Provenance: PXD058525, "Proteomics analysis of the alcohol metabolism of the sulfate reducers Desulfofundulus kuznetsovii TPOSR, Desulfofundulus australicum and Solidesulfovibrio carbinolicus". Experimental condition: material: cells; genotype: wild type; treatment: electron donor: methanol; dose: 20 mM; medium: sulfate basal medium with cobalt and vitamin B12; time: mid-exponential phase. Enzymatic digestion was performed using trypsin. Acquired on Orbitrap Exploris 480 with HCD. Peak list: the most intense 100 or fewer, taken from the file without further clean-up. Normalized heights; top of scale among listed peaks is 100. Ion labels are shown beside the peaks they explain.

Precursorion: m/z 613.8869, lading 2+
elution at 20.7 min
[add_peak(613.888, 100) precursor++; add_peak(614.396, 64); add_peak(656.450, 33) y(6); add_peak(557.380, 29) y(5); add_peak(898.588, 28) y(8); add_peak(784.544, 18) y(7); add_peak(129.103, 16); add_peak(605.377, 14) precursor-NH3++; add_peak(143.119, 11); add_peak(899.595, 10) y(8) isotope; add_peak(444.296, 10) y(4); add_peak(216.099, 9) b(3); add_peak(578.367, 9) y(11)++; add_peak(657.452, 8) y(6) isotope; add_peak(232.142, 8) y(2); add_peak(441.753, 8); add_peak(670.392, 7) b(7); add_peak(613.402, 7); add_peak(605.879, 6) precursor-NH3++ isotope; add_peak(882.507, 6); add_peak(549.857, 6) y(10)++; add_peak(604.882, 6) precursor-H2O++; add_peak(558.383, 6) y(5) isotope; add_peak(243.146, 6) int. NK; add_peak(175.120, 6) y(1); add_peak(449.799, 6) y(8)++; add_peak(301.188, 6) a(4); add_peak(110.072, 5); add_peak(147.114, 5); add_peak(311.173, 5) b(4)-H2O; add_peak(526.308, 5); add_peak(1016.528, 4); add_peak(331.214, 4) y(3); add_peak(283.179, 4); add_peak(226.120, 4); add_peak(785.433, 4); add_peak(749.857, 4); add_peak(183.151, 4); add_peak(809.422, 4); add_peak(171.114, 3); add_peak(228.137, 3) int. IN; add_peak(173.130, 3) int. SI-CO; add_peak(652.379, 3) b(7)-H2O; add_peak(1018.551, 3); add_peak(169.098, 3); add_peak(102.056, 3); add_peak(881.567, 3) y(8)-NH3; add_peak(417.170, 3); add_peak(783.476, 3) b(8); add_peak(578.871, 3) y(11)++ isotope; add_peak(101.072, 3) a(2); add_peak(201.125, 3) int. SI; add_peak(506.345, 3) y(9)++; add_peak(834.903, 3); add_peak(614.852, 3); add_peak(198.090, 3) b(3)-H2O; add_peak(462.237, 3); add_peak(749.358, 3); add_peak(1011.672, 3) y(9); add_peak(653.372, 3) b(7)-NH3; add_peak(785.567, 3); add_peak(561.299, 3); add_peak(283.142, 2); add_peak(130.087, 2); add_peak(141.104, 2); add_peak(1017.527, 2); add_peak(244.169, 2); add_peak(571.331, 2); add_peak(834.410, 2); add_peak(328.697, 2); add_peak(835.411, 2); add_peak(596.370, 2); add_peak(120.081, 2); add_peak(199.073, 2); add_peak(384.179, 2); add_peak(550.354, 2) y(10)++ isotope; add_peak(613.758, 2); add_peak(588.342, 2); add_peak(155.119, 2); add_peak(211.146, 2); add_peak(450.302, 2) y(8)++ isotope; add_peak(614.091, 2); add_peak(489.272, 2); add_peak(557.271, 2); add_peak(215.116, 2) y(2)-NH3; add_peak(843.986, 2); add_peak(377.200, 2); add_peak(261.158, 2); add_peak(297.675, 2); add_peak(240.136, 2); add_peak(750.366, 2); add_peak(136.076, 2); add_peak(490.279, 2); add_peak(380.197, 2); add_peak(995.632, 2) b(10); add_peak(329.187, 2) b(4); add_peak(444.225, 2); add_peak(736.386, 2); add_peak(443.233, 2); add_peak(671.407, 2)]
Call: AGSINKVILVGR [high, 99%]
Modified residues: none
Monoisotopic mass: 1225.7507 Da
From protein: Single-stranded DNA-binding protein (C3Y92_14690, A0A4P6HNZ7)
Position in protein: 2-13
Precursor neutral mass: 1225.759 Da
Order taken from the database: none